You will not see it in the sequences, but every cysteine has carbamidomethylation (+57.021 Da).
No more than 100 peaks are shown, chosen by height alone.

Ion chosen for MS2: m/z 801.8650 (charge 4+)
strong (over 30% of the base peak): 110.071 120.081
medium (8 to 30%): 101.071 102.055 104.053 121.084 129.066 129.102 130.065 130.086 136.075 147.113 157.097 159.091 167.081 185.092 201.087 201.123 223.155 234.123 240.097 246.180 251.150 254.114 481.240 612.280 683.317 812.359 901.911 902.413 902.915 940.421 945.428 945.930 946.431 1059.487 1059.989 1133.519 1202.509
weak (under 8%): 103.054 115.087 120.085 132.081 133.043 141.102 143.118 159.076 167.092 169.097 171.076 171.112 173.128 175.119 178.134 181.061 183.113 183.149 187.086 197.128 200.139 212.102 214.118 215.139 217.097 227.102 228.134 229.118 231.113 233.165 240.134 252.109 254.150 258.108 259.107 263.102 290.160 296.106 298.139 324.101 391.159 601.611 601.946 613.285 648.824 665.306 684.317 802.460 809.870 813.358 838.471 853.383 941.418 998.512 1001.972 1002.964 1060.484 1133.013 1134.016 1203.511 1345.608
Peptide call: HLTEMAEQFDISPSSWTDMCHNVEIVK
Match confidence: confident, 99%
Not ruled out: none in contention
Share of listed intensity explained: 77%
Backbone bonds with an ion: 16 of 26
Labelled peaks: Imm-Q at 101.071, Imm-E at 102.055, Imm-M at 104.053, Imm-H at 110.071, Imm-F at 120.081, Imm-F iso1 at 121.084, y(1)-H2O at 129.102, y(1)-NH3 at 130.086, Imm-C(cam) at 133.043, y(1) at 147.113, int(SP-CO) at 157.097, Imm-W at 159.091, int(SP-H2O) at 167.081, int(IS-CO) at 173.128, int(IS-H2O) at 183.113, int(SP) at 185.092, int(LT-H2O) at 197.128, int(AE) at 201.087, int(IS) at 201.123, int(NV) at 214.118, int(LT) at 215.139, a(2) at 223.155, int(DI) at 229.118, int(EQ-H2O) at 240.097, y(2) at 246.180, b(2) at 251.150, int(HN) at 252.109, int(EQ) at 258.108, int(FD) at 263.102, int(QFD) at 391.159, b(4) at 481.240, y(15)+++ at 601.611, y(15)+++ iso1 at 601.946, b(5) at 612.280, b(5) iso1 at 613.285, b(6)-H2O at 665.306, b(6) at 683.317, b(6) iso1 at 684.317, y(13)++ at 809.870, b(7) at 812.359, b(7) iso1 at 813.358, y(7) at 838.471, y(14)++ at 853.383, y(15)++ at 901.911, y(15)++ iso1 at 902.413, y(15)++ iso2 at 902.915, b(8) at 940.421, b(8) iso1 at 941.418, y(16)++ at 945.428, y(16)++ iso1 at 945.930, y(16)++ iso2 at 946.431, y(8) at 998.512, y(17)++ at 1001.972, y(18)++ at 1059.487, y(18)++ iso1 at 1059.989, y(18)++ iso2 at 1060.484, y(19)++ at 1133.013, y(19)++ iso1 at 1133.519, y(19)++ iso2 at 1134.016, b(10) at 1202.509, b(10) iso1 at 1203.511

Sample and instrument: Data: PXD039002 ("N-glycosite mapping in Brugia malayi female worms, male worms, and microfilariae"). Sampled organism(s): Brugia malayi. The digesting enzyme was trypsin. Acquisition details: instrument Q Exactive, fragmentation HCD.